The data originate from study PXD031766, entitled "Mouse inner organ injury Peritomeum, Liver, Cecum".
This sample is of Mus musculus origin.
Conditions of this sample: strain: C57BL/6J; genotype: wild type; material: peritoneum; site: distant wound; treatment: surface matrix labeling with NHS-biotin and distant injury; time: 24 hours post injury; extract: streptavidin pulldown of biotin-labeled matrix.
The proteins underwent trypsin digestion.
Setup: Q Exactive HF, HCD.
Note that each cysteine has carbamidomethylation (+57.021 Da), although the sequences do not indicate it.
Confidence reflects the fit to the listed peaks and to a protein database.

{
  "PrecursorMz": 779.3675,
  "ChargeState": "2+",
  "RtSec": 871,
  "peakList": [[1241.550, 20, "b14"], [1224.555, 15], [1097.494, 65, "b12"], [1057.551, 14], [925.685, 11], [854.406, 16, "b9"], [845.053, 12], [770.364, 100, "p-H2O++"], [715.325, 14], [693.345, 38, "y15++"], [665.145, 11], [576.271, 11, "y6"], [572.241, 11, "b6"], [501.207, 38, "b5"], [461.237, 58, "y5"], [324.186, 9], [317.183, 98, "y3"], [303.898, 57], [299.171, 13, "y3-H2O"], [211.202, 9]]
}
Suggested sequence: GDRGDAGPKGADGSP[Oxidation]GK 0.40
Observed mass: 1556.720 Da